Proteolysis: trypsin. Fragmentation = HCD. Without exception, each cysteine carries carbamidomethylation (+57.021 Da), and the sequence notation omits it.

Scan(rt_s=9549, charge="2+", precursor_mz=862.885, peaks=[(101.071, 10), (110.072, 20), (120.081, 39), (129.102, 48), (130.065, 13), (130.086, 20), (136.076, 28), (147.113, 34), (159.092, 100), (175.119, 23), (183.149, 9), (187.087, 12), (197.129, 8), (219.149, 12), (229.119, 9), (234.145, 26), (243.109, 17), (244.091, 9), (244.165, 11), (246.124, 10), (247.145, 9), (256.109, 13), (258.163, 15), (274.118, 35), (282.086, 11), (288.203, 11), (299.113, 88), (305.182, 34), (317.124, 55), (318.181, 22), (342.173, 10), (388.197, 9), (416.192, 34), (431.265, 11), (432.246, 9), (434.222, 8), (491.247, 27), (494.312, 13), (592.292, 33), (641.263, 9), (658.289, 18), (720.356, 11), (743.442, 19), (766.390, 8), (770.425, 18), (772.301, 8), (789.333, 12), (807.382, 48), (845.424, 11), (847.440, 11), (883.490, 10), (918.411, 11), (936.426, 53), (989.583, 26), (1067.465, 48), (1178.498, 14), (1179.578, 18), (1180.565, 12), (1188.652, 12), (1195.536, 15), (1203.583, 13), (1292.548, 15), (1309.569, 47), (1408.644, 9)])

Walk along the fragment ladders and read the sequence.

The precursor has m/z 862.885 and charge 2+, which gives a neutral mass of 1723.755 Da.

y series from the C-terminal end, starting value H2O + H+ (19.018):
y1 147.113: +128.095 = K
y2 234.145: +87.032 = S
y3 305.182: +71.037 = A
y4 434.222: +129.040 = E
y5 491.247: +57.025 = G
y6 592.292: +101.045 = T
y7 720.356: +128.064 = Q
y8 807.382: +87.026 = S
y9 936.426: +129.044 = E
y10 1067.465: +131.039 = M
y12 1309.569: +242.104 = possibly N + Q (order not shown)
y13 1408.644: +99.075 = V
Spacing between the final y ion and MH+: 316.12 = possibly C(+57.02) + R (order not shown)

The b-ion series, read from the N-terminus, with a start of 1.007 (one proton):
b2 317.124: +316.117 = possibly C(+57.02) + R (order not shown)
b3 416.192: +99.068 = V
b5 658.289: +242.097 = possibly N + Q (order not shown)
b6 789.333: +131.044 = M

Reading, N- to C-terminus: [gap 316.117]V[gap 242.097]MESQTGEASK (unresolved stretches are given as masses).

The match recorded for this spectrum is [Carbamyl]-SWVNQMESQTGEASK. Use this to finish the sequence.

316.117: [Carbamyl]-SW, 316.117 by calculation
242.097: NQ, 242.102 by calculation
Total: 1723.747 Da calculated, 1723.755 Da from the precursor.

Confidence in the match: very strong
Interpreted peaks:
Imm-W: 159.092
b2-18: 299.113
b2: 317.124
y9: 936.426
y10: 1067.465
y1-18: 129.102
y8: 807.382
y12: 1309.569
y3: 305.182
b3: 416.192
y1: 147.113
y6: 592.292
y5: 491.247
y2: 234.145
y1-17: 130.086
b5: 658.289
int. NQ: 243.109
y12-17: 1292.548
y11-17: 1178.498
b6: 789.333
y7: 720.356
y9-18: 918.411
Imm-Q: 101.071
b5-17: 641.263
y13: 1408.644
a3: 388.197
y4: 434.222
b6-17: 772.301